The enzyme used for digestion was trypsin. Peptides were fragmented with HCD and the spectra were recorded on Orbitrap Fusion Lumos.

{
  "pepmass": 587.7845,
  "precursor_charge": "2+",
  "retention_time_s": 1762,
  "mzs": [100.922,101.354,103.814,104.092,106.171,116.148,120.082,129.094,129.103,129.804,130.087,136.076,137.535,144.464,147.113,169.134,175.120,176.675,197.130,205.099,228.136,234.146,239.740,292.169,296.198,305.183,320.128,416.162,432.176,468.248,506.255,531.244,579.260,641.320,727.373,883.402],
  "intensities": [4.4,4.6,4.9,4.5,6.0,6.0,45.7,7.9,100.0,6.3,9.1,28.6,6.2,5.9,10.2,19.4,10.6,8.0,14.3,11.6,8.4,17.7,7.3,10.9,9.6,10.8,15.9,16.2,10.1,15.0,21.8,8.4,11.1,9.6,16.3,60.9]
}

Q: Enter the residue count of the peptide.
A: 9 amino acid residues.

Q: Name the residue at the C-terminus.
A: Lysine, K.

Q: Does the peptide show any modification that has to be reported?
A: No, nothing to report.

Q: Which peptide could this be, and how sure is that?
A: YKDNWYASK
Certainty: 0.99
Close rivals: none in contention

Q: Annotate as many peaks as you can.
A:
y1-H2O	129.103
y1-NH3	130.087
imm Y	136.076
y1	147.113
y2	234.146
b2	292.169
y3	305.183
int DNW	416.162
y4	468.248
y8(2+)	506.255
y7	883.402

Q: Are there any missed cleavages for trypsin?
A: 1, after K2.

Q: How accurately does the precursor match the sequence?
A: Calculated m/z: 587.7800; error: +7.6 ppm.